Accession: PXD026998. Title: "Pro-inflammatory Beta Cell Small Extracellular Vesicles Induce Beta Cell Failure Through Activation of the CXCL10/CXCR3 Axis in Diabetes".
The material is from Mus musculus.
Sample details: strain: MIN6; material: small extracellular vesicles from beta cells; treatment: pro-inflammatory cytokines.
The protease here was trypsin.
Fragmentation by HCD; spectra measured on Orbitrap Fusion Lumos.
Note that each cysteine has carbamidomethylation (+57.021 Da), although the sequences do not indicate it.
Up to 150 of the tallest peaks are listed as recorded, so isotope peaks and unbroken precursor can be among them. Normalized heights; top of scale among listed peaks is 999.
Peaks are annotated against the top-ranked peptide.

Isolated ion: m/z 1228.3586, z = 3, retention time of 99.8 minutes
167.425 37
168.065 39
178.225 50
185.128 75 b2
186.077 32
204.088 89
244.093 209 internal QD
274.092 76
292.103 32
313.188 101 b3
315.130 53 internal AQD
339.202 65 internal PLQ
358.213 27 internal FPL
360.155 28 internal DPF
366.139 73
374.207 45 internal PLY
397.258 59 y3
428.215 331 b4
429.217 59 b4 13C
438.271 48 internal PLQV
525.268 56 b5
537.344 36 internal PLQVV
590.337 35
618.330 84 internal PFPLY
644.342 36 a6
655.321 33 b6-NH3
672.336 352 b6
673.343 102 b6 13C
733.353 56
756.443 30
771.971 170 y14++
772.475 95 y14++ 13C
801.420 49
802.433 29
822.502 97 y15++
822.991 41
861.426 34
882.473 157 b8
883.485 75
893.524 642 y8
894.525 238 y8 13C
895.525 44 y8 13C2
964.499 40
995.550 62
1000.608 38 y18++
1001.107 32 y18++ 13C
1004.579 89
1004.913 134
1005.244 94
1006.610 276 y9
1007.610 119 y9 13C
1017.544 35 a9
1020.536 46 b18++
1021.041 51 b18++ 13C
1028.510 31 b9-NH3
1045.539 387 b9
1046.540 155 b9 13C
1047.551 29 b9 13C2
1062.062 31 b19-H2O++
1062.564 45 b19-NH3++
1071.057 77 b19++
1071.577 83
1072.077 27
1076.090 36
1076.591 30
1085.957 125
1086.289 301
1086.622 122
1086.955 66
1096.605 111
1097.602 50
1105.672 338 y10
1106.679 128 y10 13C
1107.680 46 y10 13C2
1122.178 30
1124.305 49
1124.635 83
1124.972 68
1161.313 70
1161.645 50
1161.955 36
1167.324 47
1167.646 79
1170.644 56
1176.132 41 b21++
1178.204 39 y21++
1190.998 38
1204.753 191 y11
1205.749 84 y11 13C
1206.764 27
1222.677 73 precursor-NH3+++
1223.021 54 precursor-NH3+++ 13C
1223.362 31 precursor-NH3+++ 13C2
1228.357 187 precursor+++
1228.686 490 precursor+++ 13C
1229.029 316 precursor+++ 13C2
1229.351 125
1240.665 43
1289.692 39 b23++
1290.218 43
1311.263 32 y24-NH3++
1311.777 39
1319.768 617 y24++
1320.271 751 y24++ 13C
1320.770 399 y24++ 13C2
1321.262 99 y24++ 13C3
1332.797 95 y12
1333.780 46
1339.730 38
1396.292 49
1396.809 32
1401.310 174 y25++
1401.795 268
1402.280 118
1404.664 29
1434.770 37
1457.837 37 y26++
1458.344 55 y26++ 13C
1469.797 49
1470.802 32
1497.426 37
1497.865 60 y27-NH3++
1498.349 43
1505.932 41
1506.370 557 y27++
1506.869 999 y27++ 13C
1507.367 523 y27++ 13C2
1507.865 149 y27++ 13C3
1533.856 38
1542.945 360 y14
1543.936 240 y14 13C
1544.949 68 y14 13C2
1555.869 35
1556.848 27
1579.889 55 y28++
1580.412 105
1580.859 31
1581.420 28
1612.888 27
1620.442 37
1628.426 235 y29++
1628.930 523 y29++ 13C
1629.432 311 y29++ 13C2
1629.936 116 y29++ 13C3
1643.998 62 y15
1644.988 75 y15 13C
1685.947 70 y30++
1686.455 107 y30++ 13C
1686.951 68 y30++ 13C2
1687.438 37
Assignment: LAQDPFPLYPGELLEKDITPLQVVLPNTALHLK - firm, 99%
Modifications: none
Chemical formula: C173H276N40O48
Theoretical neutral mass: 3682.0386 Da
Error: +4.2 ppm
Explained intensity: 76%
Bond coverage: 18 of 32
Protein match: Major vault protein (Mvp, Q9EQK5)
Taxon: Mus musculus
Observed mass: 3682.054 Da